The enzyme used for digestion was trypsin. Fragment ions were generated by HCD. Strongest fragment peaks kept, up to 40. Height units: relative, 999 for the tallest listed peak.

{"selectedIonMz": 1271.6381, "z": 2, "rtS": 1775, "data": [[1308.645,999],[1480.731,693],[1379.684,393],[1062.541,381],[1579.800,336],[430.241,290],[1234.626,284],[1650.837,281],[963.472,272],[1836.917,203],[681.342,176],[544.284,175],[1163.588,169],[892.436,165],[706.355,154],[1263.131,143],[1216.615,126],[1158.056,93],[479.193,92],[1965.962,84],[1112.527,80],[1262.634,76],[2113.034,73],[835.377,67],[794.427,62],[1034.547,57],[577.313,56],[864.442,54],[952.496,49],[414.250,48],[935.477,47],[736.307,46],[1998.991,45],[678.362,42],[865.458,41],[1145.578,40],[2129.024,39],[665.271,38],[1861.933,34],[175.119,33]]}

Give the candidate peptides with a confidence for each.
#1 KVWYEWAVTAPVC[Carbamidomethyl]SAIHNPTGR - 99%

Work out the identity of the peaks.
175.119 y1
414.250 b3
430.241 y4
479.193 internal-WYE
544.284 y5
577.313 b4
665.271 internal-WYEW
678.362 a5
681.342 y6
706.355 b5
794.427 y7
864.442 a6
865.458 y8
892.436 b6
935.477 y9-NH3
952.496 y9
963.472 b7
1034.547 a8
1062.541 b8
1112.527 y10
1145.578 b9-H2O
1158.056 y20²⁺
1163.588 b9
1216.615 b10-H2O
1234.626 b10
1262.634 prec-H2O²⁺
1263.131 prec-NH3²⁺
1308.645 y12
1379.684 y13
1480.731 y14
1579.800 y15
1650.837 y16
1836.917 y17
1861.933 b16
1965.962 y18
1998.991 b17
2113.034 b18
2129.024 y19

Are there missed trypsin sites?
Missed after K1; count 1.

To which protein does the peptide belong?
Protein arginine N-methyltransferase 5 (PRMT5, O14744), residues 610 to 631.

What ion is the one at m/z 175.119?
At m/z 175.119: y1, corresponding to the last residue (R), charge 1+.

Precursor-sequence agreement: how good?
m/z (calc) = 1271.6366; error = +1.2 ppm.